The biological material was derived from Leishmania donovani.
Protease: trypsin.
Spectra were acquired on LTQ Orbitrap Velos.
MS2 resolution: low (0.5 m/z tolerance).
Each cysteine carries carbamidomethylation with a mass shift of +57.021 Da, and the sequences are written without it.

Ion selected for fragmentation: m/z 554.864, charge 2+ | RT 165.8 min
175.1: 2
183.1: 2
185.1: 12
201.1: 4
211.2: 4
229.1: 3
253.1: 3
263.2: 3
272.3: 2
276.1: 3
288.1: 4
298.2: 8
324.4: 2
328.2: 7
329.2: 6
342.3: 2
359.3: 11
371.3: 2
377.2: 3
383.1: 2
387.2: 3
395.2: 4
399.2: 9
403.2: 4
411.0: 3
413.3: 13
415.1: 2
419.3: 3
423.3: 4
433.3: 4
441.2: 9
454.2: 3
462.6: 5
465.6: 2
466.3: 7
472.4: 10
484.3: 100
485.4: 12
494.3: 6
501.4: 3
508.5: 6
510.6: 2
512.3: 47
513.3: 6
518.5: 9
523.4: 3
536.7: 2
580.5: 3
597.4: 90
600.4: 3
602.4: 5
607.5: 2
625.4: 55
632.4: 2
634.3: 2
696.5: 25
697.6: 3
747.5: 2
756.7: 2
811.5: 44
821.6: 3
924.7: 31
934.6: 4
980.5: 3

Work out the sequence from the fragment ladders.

Precursor m/z 554.864, charge 2+, neutral mass 1107.713 Da.

y series, read from the C-terminus, beginning at water plus a proton (19.018):
y1 175.1: +156.1 = R
y2 288.1: +113.0 = L/I
y3 387.2: +99.1 = V
y4 484.3: +97.1 = P
y5 597.4: +113.1 = L/I
y6 696.5: +99.1 = V
y7 811.5: +115.0 = D
y8 924.7: +113.2 = L/I
Delta (MH+ - last y): 184.0 = a gap that may be A + L/I, or P + S (this step gives no order)

Stepping through the b ions from the N-terminus, beginning from a proton (1.007):
b2 185.1: +184.1 = a gap that may be A + L/I, or P + S (this step gives no order)
b3 298.2: +113.1 = L/I
b4 413.3: +115.1 = D
b5 512.3: +99.0 = V
b6 625.4: +113.1 = L/I
b8 821.6: +196.2 = a gap that may be P + V (this step gives no order)
b9 934.6: +113.0 = L/I
The gap from the last b ion to the whole peptide (MH+, less water) is 156.1, which corresponds to R

These singly charged ions give only part of the sequence: <184.1>LDVLPVLR. I and L are not distinguished.

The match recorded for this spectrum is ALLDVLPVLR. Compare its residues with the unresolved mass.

AL weighs 184.121, for the gap of 184.1.
The whole peptide comes to 1107.702 Da, against 1107.713 measured.

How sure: 0.99
Fragment ions:
| m/z | ion |
|---|---|
| 175.1 | y_1 |
| 185.1 | b_2 |
| 288.1 | y_2 |
| 298.2 | b_3 |
| 387.2 | y_3 |
| 395.2 | b_4-H2O |
| 413.3 | b_4 |
| 466.3 | y_4-H2O |
| 484.3 | y_4 |
| 485.4 | y_4 M+1 |
| 494.3 | b_5-H2O |
| 512.3 | b_5 |
| 513.3 | b_5 M+1 |
| 597.4 | y_5 |
| 625.4 | b_6 |
| 696.5 | y_6 |
| 697.6 | y_6 M+1 |
| 811.5 | y_7 |
| 821.6 | b_8 |
| 924.7 | y_8 |
| 934.6 | b_9 |